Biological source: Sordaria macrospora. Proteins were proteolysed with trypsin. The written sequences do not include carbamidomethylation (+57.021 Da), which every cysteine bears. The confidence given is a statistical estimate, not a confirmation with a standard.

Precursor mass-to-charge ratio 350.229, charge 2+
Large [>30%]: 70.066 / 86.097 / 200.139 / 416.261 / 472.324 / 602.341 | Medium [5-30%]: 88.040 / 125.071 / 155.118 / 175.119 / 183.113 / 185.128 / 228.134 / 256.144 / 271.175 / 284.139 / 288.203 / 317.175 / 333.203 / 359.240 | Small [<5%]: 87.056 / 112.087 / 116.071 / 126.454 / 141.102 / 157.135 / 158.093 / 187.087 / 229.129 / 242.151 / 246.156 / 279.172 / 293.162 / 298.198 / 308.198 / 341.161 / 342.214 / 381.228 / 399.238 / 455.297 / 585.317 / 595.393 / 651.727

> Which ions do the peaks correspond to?
175.119: y1 | 246.156: y2 | 359.240: y3 | 472.324: y4 | 228.134: b3 | 158.093: y1-NH3 | 229.129: y2-NH3 | 342.214: y3-NH3 | 455.297: y4-NH3 | 200.139: a3 | 157.135: internal IA-CO | 185.128: internal IA | 242.151: internal AGI | 86.097: immonium L/I | 112.087: immonium R-NH3

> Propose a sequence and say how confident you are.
{"VAGIIAR": "90%"}